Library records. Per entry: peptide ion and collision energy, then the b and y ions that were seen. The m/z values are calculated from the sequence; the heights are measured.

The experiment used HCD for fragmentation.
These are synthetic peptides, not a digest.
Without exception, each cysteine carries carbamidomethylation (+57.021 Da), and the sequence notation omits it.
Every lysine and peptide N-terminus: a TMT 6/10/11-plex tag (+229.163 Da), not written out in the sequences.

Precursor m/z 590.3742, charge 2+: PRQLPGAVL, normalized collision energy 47
132.102: 13 "y(1)"
231.170: 14 "y(2)"
362.737: 21 "b(4)^2"
411.263: 29 "b(5)^2"
439.774: 100 "b(6)^2"
456.282: 7 "y(5)"
475.293: 12 "b(7)^2"
483.324: 28 "b(2)"
569.366: 5 "y(6)"
611.383: 15 "b(3)"
724.467: 14 "b(4)"
821.519: 3 "b(5)"
878.541: 48 "b(6)"
949.578: 18 "b(7)"

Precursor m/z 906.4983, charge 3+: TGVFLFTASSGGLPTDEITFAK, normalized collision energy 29
331.218: 2 "b(1)"
376.276: 33 "y(1)"
447.313: 22 "y(2)"
487.308: 6 "b(3)"
594.381: 19 "y(3)"
625.845: 17 "y(9)^2"
634.376: 14 "b(4)"
695.429: 37 "y(4)"
747.460: 29 "b(5)"
808.513: 10 "y(5)"
894.529: 23 "b(6)"
937.556: 7 "y(6)"
995.576: 13 "b(7)"
1052.583: 10 "y(7)"
1066.613: 18 "b(8)"
1153.646: 13 "b(9)"
1240.677: 5 "b(10)"
1250.683: 100 "y(9)"
1297.699: 5 "b(11)"
1354.720: 29 "b(12)"
1467.804: 32 "b(13)"
1477.810: 3 "y(12)"

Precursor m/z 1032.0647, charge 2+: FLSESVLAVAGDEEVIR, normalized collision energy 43
175.119: 92 "y(1)"
288.203: 11 "y(2)"
377.239: 100 "b(1)"
387.271: 34 "y(3)"
490.323: 48 "b(2)"
516.314: 20 "y(4)"
577.355: 27 "b(3)"
645.357: 87 "y(5)"
706.397: 40 "b(4)"
793.429: 62 "b(5)"
817.405: 8 "y(7)"
888.442: 12 "y(8)"
892.498: 49 "b(6)"
1005.582: 27 "b(7)"
1058.548: 12 "y(10)"
1076.619: 21 "b(8)"
1171.632: 16 "y(11)"
1573.807: 7 "y(15)"

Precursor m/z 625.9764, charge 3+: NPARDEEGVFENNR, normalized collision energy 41
175.119: 54 "y(1)"
289.162: 11 "y(2)"
334.706: 10 "b(4)^2"
340.162: 1 "y(5)^2"
344.213: 100 "b(1)"
392.219: 27 "b(5)^2"
403.205: 44 "y(3)"
441.266: 8 "b(2)"
456.740: 14 "b(6)^2"
512.303: 27 "b(3)"
521.262: 18 "b(7)^2"
532.247: 23 "y(4)"
549.773: 52 "b(8)^2"
599.307: 39 "b(9)^2"
668.404: 2 "b(4)"
672.841: 23 "b(10)^2"
679.316: 52 "y(5)"
682.813: 3 "y(11)^2"
718.332: 2 "y(12)^2"
737.362: 21 "b(11)^2"
766.858: 26 "y(13)^2"
778.384: 11 "y(6)"
783.431: 2 "b(5)"
794.384: 9 "b(12)^2"
835.406: 51 "y(7)"
912.474: 1 "b(6)"
964.448: 21 "y(8)"
1041.516: 4 "b(7)"
1093.491: 17 "y(9)"
1098.538: 8 "b(8)"
1197.606: 6 "b(9)"
1208.518: 16 "y(10)"

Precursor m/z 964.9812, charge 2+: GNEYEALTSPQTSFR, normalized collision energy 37
175.119: 51 "y(1)"
287.192: 24 "b(1)"
322.187: 12 "y(2)"
401.235: 27 "b(2)"
409.219: 10 "y(3)"
510.267: 12 "y(4)"
530.277: 71 "b(3)"
638.326: 2 "y(5)"
693.341: 39 "b(4)"
700.346: 5 "y(12)^2"
735.378: 37 "y(6)"
822.383: 100 "b(5)"
893.420: 80 "b(6)"
923.458: 27 "y(8)"
1006.504: 51 "b(7)"
1036.542: 20 "y(9)"
1107.552: 61 "b(8)"
1194.584: 17 "b(9)"
1236.622: 22 "y(11)"
1399.685: 29 "y(12)"
1528.728: 5 "y(13)"
1642.771: 5 "y(14)"

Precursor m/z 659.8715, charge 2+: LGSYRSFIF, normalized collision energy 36
166.086: 17 "y(1)"
279.170: 18 "y(2)"
343.254: 41 "b(1)"
400.276: 11 "b(2)"
403.740: 48 "b(5)^2"
447.256: 22 "b(6)^2"
487.308: 26 "b(3)"
520.790: 58 "b(7)^2"
577.332: 67 "b(8)^2"
650.371: 42 "b(4)"
669.372: 6 "y(5)"
832.435: 7 "y(6)"
919.467: 15 "y(7)"
976.489: 100 "y(8)"
1040.573: 12 "b(7)"

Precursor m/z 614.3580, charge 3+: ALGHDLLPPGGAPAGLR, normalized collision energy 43
175.119: 7 "y(1)"
301.207: 10 "b(1)"
304.690: 30 "b(4)^2"
345.224: 1 "y(3)"
362.203: 100 "b(5)^2"
398.227: 10 "y(9)^2"
414.291: 9 "b(2)"
416.262: 1 "y(4)"
418.745: 4 "b(6)^2"
446.754: 5 "y(10)^2"
471.313: 33 "b(3)"
513.314: 11 "y(5)"
584.352: 1 "y(6)"
608.372: 3 "b(4)"
641.373: 4 "y(7)"
698.394: 14 "y(8)"
723.399: 20 "b(5)"
795.447: 18 "y(9)"
836.483: 4 "b(6)"
892.500: 11 "y(10)"

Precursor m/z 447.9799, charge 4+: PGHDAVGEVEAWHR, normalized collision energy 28
156.593: 4 "y(2)^2"
175.119: 18 "y(1)"
249.632: 7 "y(3)^2"
261.155: 12 "b(3)^2"
285.151: 12 "y(4)^2"
312.178: 22 "y(2)"
318.669: 40 "b(4)^2"
349.672: 4 "y(5)^2"
354.187: 38 "b(5)^2"
384.244: 9 "b(2)"
399.206: 9 "y(6)^2"
403.722: 24 "b(6)^2"
432.232: 31 "b(7)^2"
492.238: 11 "y(8)^2"
496.754: 100 "b(8)^2"
498.257: 32 "y(3)"
521.303: 8 "b(3)"
541.773: 6 "y(9)^2"
546.288: 26 "b(9)^2"
569.294: 34 "y(4)"
577.291: 4 "y(10)^2"
610.809: 17 "b(10)^2"
634.805: 3 "y(11)^2"
636.330: 3 "b(4)"
646.328: 4 "b(11)^2"
698.337: 16 "y(5)"
707.367: 4 "b(5)"
797.405: 4 "y(6)"
806.436: 2 "b(6)"
983.469: 4 "y(8)"
992.500: 3 "b(8)"

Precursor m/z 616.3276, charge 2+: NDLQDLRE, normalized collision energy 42
148.060: 3 "y(1)"
304.162: 8 "y(2)"
344.213: 15 "b(1)"
387.211: 2 "y(6)^2"
417.246: 100 "y(3)"
459.240: 80 "b(2)"
532.273: 4 "y(4)"
542.801: 2 "b(7)^2"
572.324: 31 "b(3)"
660.331: 3 "y(5)"
700.383: 20 "b(4)"
773.415: 25 "y(6)"
815.410: 81 "b(5)"
888.442: 4 "y(7)"
928.494: 6 "b(6)"

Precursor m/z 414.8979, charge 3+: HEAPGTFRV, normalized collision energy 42
184.118: 20 "b(1)^2"
248.639: 15 "b(2)^2"
274.187: 2 "y(2)"
284.158: 4 "b(3)^2"
338.692: 2 "y(6)^2"
367.229: 100 "b(1)"
421.256: 4 "y(3)"
496.272: 33 "b(2)"
522.303: 5 "y(4)"
567.309: 5 "b(3)"
579.325: 24 "y(5)"
676.378: 9 "y(6)"

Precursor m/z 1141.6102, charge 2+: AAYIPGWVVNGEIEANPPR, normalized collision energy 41
175.119: 12 "y(1)"
272.172: 2 "y(2)"
301.207: 49 "b(1)"
369.224: 18 "y(3)"
372.244: 100 "b(2)"
483.267: 4 "y(4)"
535.308: 73 "b(3)"
554.305: 13 "y(5)"
648.392: 18 "b(4)"
683.347: 3 "y(6)"
796.431: 6 "y(7)"
802.466: 3 "b(6)"
925.474: 1 "y(8)"
982.495: 10 "y(9)"
988.545: 2 "b(7)"
1087.614: 1 "b(8)"
1096.538: 2 "y(10)"
1195.607: 4 "y(11)"
1294.675: 2 "y(12)"
1634.828: 9 "y(15)"

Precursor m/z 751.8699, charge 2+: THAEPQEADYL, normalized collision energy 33
295.165: 13 "y(2)"
331.218: 4 "b(1)"
383.208: 12 "b(5)^2"
447.238: 29 "b(6)^2"
468.277: 13 "b(2)"
511.759: 36 "b(7)^2"
539.314: 19 "b(3)"
547.277: 15 "b(8)^2"
604.791: 74 "b(9)^2"
668.357: 100 "b(4)"
686.323: 2 "b(10)^2"
765.409: 2 "b(5)"
835.383: 4 "y(7)"
893.468: 6 "b(6)"
1022.510: 4 "b(7)"
1093.548: 2 "b(8)"
1208.574: 7 "b(9)"